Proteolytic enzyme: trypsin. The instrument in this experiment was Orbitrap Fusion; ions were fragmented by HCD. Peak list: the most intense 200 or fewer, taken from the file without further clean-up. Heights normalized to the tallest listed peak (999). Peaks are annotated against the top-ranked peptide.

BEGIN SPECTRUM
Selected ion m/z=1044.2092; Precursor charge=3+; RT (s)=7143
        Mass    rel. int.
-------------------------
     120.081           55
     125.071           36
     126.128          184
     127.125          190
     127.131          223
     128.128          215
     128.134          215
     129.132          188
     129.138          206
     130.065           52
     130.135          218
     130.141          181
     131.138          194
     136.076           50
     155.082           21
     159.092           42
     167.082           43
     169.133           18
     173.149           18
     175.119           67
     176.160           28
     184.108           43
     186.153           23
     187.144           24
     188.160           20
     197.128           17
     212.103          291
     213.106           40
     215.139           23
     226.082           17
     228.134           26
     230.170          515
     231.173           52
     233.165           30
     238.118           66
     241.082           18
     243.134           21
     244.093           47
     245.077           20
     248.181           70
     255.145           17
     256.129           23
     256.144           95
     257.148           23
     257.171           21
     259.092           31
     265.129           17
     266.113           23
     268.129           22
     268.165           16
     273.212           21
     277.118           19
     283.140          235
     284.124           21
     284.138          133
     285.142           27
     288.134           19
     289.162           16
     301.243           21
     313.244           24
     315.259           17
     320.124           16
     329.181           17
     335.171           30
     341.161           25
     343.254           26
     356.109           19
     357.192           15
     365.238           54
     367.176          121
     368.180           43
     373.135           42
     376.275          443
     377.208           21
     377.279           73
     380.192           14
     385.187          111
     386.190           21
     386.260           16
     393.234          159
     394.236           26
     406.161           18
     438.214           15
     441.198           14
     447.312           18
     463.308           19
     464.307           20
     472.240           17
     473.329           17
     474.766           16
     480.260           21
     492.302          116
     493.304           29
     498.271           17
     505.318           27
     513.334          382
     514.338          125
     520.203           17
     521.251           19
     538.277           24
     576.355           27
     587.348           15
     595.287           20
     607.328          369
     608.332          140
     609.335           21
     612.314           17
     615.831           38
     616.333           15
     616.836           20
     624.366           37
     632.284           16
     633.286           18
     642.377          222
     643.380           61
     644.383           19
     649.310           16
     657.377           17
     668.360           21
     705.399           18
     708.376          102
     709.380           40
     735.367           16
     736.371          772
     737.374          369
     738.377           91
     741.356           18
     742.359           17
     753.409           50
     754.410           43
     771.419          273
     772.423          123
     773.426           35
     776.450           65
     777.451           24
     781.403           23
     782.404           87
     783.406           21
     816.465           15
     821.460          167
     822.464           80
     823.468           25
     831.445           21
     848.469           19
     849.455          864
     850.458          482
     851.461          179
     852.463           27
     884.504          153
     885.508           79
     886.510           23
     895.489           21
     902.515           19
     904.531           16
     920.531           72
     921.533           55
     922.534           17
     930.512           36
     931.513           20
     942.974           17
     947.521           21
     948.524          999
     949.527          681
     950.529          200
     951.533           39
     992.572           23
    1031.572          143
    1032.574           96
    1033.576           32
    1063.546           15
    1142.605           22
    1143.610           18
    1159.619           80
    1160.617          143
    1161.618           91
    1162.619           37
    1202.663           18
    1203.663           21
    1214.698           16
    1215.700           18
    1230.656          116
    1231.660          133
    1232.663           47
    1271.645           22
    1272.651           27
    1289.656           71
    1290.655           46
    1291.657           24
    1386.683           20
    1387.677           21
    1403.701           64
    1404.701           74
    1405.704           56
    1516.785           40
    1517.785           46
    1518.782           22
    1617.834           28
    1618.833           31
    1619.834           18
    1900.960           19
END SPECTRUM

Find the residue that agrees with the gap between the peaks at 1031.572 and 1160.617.
Between the peaks lies a gap of 129.045, matching glutamate (E), for which the residue mass is 129.043.

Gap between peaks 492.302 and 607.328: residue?
The peaks are 115.026 apart, matching aspartate (D) with residue mass 115.027.

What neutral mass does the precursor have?
3129.606 Da, calculated as (m/z − 1.00728) × 3.

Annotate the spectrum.
376.28 -> y1+ +K(tmt), 513.33 -> y2+ +H, 257.17 -> y2++, 642.38 -> y3+ +E, 771.42 -> y4+ +E, 884.50 -> y5+ +I, 1031.57 -> y6+ +F, 1160.62 -> y7+ +E, 1289.66 -> y8+ +E, 1403.70 -> y9+ +N, 1516.79 -> y10+ +L, 1617.83 -> y11+ +T, 1900.96 -> y13+ +PW, 393.23 -> b1+ +(tmt)-Y, 492.30 -> b2+ +V, 607.33 -> b3+ +D, 736.37 -> b4+ +E, 849.46 -> b5+ +I, 948.52 -> b6+ +V, 1159.62 -> b8+ +PN, 1230.66 -> b9+ +A, 624.37 -> y3-H2O+, 753.41 -> y4-H2O+, 377.21 -> y4-H2O++, 1271.65 -> y8-H2O+, 1386.68 -> y9-NH3+, 831.45 -> b5-H2O+, 930.51 -> b6-H2O+, 365.24 -> a1+, 464.31 -> a2+, 708.38 -> a4+, 821.46 -> a5+, 920.53 -> a6+, 1202.66 -> a9+, 169.13 -> internal VP-CO, 184.11 -> internal PN-CO, 187.14 -> internal TL-CO, 197.13 -> internal VP, 212.10 -> internal PN, 215.14 -> internal TL, 226.08 -> internal NE-H2O, 228.13 -> internal LN, 241.08 -> internal EE-H2O, 243.13 -> internal EI, 244.09 -> internal NE, 245.08 -> internal DE, 256.14 -> internal PW-CO, 259.09 -> internal EE, 277.12 -> internal EF, 283.14 -> internal PNA, 284.14 -> internal PW, 288.13 -> internal WT, 329.18 -> internal TLN, 367.18 -> internal PWT-H2O, 373.14 -> internal NEE, 380.19 -> internal PNAP, 385.19 -> internal PWT, 406.16 -> internal EEF, 498.27 -> internal PWTL, 520.20 -> internal NEEF, 612.31 -> internal PWTLN, 741.36 -> internal PWTLNE, 120.08 -> immonium F, 136.08 -> immonium Y, 159.09 -> immonium W, 230.17 -> whole tag, 126.13 -> tag reporter, 127.13 -> tag reporter, 127.13 -> tag reporter, 128.13 -> tag reporter, 128.13 -> tag reporter, 129.13 -> tag reporter, 129.14 -> tag reporter, 130.14 -> tag reporter, 130.14 -> tag reporter, 131.14 -> tag reporter, 213.11 -> internal PN M+1, 231.17 -> whole tag M+1, 257.15 -> internal PW-CO M+1, 285.14 -> internal PW M+1, 368.18 -> internal PWT-H2O M+1, 377.28 -> y1+ M+1, 386.19 -> internal PWT M+1, 394.24 -> b1+ M+1, 493.30 -> b2+ M+1, 514.34 -> y2+ M+1, 608.33 -> b3+ M+1, 609.34 -> b3+ M+2, 643.38 -> y3+ M+1, 644.38 -> y3+ M+2, 709.38 -> a4+ M+1, 737.37 -> b4+ M+1, 738.38 -> b4+ M+2, 742.36 -> internal PWTLNE M+1, 754.41 -> y4-H2O+ M+1, 772.42 -> y4+ M+1, 773.43 -> y4+ M+2, 822.46 -> a5+ M+1, 823.47 -> a5+ M+2, 850.46 -> b5+ M+1, 851.46 -> b5+ M+2, 852.46 -> b5+ M+3, 885.51 -> y5+ M+1, 886.51 -> y5+ M+2, 921.53 -> a6+ M+1, 922.53 -> a6+ M+2, 931.51 -> b6-H2O+ M+1, 949.53 -> b6+ M+1, 950.53 -> b6+ M+2, 951.53 -> b6+ M+3, 1032.57 -> y6+ M+1, 1033.58 -> y6+ M+2, 1161.62 -> y7+ M+1, 1162.62 -> y7+ M+2, 1203.66 -> a9+ M+1, 1231.66 -> b9+ M+1, 1232.66 -> b9+ M+2, 1272.65 -> y8-H2O+ M+1, 1290.66 -> y8+ M+1, 1291.66 -> y8+ M+2, 1387.68 -> y9-NH3+ M+1, 1404.70 -> y9+ M+1, 1405.70 -> y9+ M+2, 1517.79 -> y10+ M+1, 1518.78 -> y10+ M+2, 1618.83 -> y11+ M+1, 1619.83 -> y11+ M+2

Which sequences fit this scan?
(tmt)-YVDEIVPNAPWTLNEEFIEEHK(tmt)
Estimated probability: 99%

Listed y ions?
y1, y2, y3, y4, y5, y6, y7, y8, y9, y10, y11 and y13.

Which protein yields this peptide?
choline-phosphate cytidylyltransferase (Pcyt2, Q9W0D9), residues 143 to 164.

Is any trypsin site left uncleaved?
Count: 0.